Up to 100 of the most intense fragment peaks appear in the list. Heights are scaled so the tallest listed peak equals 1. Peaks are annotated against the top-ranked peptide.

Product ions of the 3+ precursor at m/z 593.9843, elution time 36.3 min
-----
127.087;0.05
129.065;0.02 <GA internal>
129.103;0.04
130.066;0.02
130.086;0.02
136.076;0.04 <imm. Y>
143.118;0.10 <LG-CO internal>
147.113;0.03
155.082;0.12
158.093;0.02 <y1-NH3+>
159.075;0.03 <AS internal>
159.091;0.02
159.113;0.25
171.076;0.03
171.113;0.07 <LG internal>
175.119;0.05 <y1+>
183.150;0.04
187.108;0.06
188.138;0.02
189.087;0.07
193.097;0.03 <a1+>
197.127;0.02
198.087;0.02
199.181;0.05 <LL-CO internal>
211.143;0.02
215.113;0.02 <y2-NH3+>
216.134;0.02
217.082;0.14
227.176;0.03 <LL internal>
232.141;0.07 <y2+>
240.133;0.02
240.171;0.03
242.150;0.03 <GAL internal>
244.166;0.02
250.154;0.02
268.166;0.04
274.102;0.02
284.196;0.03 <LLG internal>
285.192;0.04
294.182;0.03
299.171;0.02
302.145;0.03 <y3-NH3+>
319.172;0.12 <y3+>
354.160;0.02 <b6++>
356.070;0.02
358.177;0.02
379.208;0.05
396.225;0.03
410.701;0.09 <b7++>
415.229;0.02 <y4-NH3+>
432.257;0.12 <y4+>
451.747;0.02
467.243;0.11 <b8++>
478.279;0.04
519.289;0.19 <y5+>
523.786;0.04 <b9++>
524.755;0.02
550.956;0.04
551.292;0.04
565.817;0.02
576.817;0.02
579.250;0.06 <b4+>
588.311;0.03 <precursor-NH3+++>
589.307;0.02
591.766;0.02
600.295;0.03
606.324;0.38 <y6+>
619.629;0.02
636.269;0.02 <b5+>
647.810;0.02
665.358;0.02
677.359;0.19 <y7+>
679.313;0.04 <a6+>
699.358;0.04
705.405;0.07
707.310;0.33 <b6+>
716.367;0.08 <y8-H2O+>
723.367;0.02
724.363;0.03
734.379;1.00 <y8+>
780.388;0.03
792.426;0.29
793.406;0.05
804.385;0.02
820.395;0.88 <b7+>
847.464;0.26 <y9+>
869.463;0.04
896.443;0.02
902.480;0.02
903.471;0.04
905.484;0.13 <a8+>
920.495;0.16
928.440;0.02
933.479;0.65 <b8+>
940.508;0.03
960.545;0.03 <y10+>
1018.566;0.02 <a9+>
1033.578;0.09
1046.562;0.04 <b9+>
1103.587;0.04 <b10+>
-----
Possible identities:
1. (+57.02)-YRSDGALLLGASSLSGR: weak
2. YRSD(+57.02)GALLLGASSLSGR: very weak
The doubt is over which residue is modified.

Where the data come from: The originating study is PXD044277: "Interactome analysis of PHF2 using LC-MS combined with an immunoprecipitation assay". The origin of the sample is Homo sapiens. Recorded for this sample: strain: HepG2; material: cells; genotype: overexpression of Flag/SBP-tagged PHF2; extract: anti-Flag affinity pull-down; treatment: bait: Flag/SBP-PHF2. For digestion, trypsin was used. Mass spectrometer: Q Exactive. Fragmentation method: HCD.